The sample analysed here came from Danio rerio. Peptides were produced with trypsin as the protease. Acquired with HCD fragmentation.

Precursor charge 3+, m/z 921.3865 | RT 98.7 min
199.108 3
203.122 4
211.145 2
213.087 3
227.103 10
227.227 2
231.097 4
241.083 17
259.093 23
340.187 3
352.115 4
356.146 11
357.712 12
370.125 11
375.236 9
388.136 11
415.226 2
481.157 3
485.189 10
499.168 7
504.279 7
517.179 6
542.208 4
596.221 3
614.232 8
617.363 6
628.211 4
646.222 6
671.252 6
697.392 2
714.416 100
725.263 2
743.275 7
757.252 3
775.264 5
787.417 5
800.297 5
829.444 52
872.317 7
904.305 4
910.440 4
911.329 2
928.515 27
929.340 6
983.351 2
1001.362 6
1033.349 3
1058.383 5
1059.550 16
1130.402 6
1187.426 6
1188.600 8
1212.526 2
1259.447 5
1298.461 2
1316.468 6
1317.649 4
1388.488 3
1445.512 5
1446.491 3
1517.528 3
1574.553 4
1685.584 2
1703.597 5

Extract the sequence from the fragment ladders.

The precursor sits at m/z 921.3865 with charge 3+, so the neutral mass is 2761.138 Da.

y ladder as read from the C-terminus, with water plus a proton (19.018) as the base:
y 375.236: +356.218 = an unresolved gap
y 504.279: +129.043 = E
y 617.363: +113.084 = L/I
y 714.416: +97.053 = P
y 829.444: +115.028 = D
y 928.515: +99.071 = V
y 1059.550: +131.035 = M
y 1188.600: +129.050 = E
y 1317.649: +129.049 = E
Spacing between the final y ion and MH+: 1444.50 = an unresolved gap

The b ladder begins at 1.007 (a proton) and is read from the N-terminus:
b 542.208: +541.201 = an unresolved gap
b 671.252: +129.044 = E
b 800.297: +129.045 = E
b 929.340: +129.043 = E
b 1058.383: +129.043 = E
b 1187.426: +129.043 = E
b 1316.468: +129.042 = E
b 1445.512: +129.044 = E
b 1574.553: +129.041 = E
b 1703.597: +129.044 = E

Reading, N- to C-terminus: (541.201 Da)EEEEEEEEEMVDPLE(356.218 Da) (unresolved stretches are given as masses). Leu and Ile weigh the same, so both are written L.

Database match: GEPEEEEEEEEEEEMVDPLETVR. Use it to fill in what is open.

GEPEE weighs 541.202, for the gap of 541.201.
TVR weighs 356.217, for the gap of 356.218.
Whole peptide: calculated 2761.128 Da, measured 2761.138.

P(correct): 99%
Identified fragments: 199.108 -> EP-CO internal; 211.145 -> PL internal; 213.087 -> DP internal; 227.103 -> EP internal; 231.097 -> ET internal; 241.083 -> EE-H2O internal; 259.093 -> EE internal; 340.187 -> PLE internal; 356.146 -> EPE internal; 357.712 -> y6++; 370.125 -> EEE-H2O internal; 375.236 -> y3; 388.136 -> EEE internal; 415.226 -> y7++; 485.189 -> EPEE internal; 504.279 -> y4; 517.179 -> EEEE internal; 542.208 -> b5; 614.232 -> PEEEE internal; 617.363 -> y5; 671.252 -> b6; 697.392 -> y6-NH3; 714.416 -> y6; 743.275 -> PEEEEE internal; 800.297 -> b7; 829.444 -> y7; 911.329 -> b8-H2O; 928.515 -> y8; 929.340 -> b8; 1058.383 -> b9; 1059.550 -> y9; 1187.426 -> b10; 1188.600 -> y10; 1298.461 -> b11-H2O; 1316.468 -> b11; 1317.649 -> y11; 1445.512 -> b12; 1574.553 -> b13; 1685.584 -> b14-H2O; 1703.597 -> b14